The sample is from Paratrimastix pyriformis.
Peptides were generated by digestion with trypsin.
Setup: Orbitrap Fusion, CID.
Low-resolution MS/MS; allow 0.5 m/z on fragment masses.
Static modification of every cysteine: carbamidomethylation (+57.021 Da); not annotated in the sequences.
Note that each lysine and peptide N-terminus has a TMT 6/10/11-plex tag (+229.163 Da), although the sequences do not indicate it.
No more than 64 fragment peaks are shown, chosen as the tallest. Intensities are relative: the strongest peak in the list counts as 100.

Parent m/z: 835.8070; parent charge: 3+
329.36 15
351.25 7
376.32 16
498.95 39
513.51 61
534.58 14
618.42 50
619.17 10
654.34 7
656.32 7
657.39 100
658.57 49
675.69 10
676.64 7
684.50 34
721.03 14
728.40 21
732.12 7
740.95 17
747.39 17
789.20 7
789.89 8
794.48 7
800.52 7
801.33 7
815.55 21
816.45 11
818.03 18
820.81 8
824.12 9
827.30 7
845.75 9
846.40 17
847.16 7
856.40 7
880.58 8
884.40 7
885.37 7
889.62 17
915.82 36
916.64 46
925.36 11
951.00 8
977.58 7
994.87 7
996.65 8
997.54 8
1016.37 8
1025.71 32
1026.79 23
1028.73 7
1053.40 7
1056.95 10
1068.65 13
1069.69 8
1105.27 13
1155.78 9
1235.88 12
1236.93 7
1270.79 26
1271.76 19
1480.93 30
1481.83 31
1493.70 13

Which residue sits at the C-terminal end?
Lysine [K].

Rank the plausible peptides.
DGTFAYLASDPLPLSAPIAK (confident, 99%)

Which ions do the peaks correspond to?
329.36 y4^2+, 376.32 y1, 513.51 y8^2+, 618.42 y10^2+, 657.39 y4, 658.57 y4 iso1, 684.50 b11^2+, 728.40 y5, 732.12 b12-H2O^2+, 740.95 b12^2+, 789.89 b13^2+, 815.55 y6, 816.45 y6 iso1, 846.40 b14^2+, 856.40 a6, 880.58 b15-H2O^2+, 884.40 b6, 889.62 b15^2+, 915.82 b16-H2O^2+, 925.36 b16^2+, 997.54 b7, 1025.71 y8, 1026.79 y8 iso1, 1068.65 b8, 1069.69 b8 iso1, 1155.78 b9, 1235.88 y10, 1236.93 y10 iso1, 1270.79 b10, 1271.76 b10 iso1, 1480.93 b12, 1481.83 b12 iso1

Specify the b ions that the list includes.
b6, b7, b8, b9, b10, b11, b12, b13, b14, b15 and b16.

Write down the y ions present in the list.
y1, y4, y5, y6, y8 and y10.

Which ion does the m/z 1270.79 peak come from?
The identity of the m/z 1270.79 peak is b10: the first 10 residues (DGTFAYLASD), charge 1+.

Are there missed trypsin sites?
No site was missed.